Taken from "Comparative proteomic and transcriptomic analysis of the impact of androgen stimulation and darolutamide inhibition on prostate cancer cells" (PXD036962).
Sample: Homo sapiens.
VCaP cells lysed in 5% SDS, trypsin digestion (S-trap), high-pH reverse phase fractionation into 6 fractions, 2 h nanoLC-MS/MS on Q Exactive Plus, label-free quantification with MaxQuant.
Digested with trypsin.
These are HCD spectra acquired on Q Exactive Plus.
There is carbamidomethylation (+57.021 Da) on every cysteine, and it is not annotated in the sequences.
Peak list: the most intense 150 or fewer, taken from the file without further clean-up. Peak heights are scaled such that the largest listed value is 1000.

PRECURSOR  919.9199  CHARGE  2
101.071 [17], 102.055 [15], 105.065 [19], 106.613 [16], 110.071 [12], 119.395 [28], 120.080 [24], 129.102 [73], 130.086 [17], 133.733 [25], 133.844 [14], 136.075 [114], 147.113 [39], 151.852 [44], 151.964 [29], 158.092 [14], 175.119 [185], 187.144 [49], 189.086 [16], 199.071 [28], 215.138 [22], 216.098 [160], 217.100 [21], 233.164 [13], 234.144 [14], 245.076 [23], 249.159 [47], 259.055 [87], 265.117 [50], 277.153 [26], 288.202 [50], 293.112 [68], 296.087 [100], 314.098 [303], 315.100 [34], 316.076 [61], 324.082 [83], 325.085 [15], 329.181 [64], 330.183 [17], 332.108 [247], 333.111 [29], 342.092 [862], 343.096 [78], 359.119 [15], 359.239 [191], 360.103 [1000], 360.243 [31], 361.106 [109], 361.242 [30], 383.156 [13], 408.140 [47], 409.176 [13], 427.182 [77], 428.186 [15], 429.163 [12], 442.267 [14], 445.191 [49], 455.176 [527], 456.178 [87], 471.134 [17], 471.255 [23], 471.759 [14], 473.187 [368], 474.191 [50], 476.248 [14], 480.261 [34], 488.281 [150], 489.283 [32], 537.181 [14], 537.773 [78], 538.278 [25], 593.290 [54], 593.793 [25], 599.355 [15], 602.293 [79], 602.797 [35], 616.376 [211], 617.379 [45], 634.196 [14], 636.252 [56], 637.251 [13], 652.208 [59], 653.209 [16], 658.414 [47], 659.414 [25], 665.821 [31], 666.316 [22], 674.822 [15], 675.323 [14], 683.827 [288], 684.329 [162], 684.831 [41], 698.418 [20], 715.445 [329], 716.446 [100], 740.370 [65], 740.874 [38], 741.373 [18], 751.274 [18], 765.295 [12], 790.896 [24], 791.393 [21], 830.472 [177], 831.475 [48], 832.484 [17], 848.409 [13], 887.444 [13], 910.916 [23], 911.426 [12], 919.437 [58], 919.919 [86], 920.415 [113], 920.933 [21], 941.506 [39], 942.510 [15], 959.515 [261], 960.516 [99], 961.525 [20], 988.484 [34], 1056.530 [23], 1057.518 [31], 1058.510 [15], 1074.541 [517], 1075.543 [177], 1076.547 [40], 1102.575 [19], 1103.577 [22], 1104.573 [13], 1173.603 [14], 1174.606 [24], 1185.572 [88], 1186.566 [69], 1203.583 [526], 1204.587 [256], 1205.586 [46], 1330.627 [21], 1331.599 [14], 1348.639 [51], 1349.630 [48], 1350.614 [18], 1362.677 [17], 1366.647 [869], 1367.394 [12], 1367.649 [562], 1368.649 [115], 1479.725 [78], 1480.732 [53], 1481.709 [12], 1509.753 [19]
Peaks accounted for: y1 +R 175.119, y2 +I 288.202, y3 +A 359.239, y4 +E 488.281, y5 +K 616.376, y6 +V 715.445, y7 +D 830.472, y8 +E 959.515, y8^2+ 480.261, y9 +D 1074.541, y9^2+ 537.773, y10 +E 1203.583, y10^2+ 602.293, y11 +Y 1366.647, y11^2+ 683.827, y12 +I 1479.725, y12^2+ 740.370, y13^2+ +T 790.896, y14^2+ +D 848.409, b2 +(fo)-DD 259.055, b3 +T 360.103, b4 +I 473.187, b5 +Y 636.252, b6 +E 765.295, y1-17 158.092, y4-17 471.255, y5-17 599.355, y6-17 698.418, y8-18 941.506, y9-18 1056.530, y9-17 1057.518, y10-18 1185.572, y10-18^2+ 593.290, y11-18 1348.639, y11-18^2+ 674.822, b3-18 342.092, b4-18 455.176, a3 332.108, a4 445.191, parent-18^2+ 910.916, parent^2+ 919.919, internal TI-28 187.144, internal TI 215.138, internal ED 245.076, internal IY-28 249.159, internal YE-28 265.117, internal IY 277.153, internal YE 293.112, internal KEA 329.181, internal YED 408.140, internal KEAI 442.267, internal YEDE 537.181, immonium E 102.055, immonium Y 136.075, internal KEA isotope 330.183, a3 isotope 333.111, b3-18 isotope 343.096, y3 isotope 360.243, b3 isotope 361.106, b4-18 isotope 456.178, b4 isotope 474.191, y4 isotope 489.283, y9^2+ isotope 538.278, y10-18^2+ isotope 593.793, y10^2+ isotope 602.797, y5 isotope 617.379, b5 isotope 637.251, y11-18^2+ isotope 675.323, y11^2+ isotope 684.329, y11^2+ 2nd isotope 684.831, y6 isotope 716.446, y12^2+ isotope 740.874, y12^2+ 2nd isotope 741.373, y13^2+ isotope 791.393, y7 isotope 831.475, y7 2nd isotope 832.484, parent-18^2+ isotope 911.426, parent^2+ isotope 920.415, y8-18 isotope 942.510, y8 isotope 960.516, y8 2nd isotope 961.525, y9 isotope 1075.543, y9 2nd isotope 1076.547, y10-18 isotope 1186.566, y10 isotope 1204.587, y10 2nd isotope 1205.586, y11 isotope 1367.649, y11 2nd isotope 1368.649, y12 isotope 1480.732
Candidate sequences:
1. (fo)-DDTIYEDEDVKEAIR [0.90]
Molecular formula: C77H119N19O33; Calculated monoisotopic mass: 1837.8218 Da; Precursor mass error: +1.9 ppm; Residues the ladder does not order: none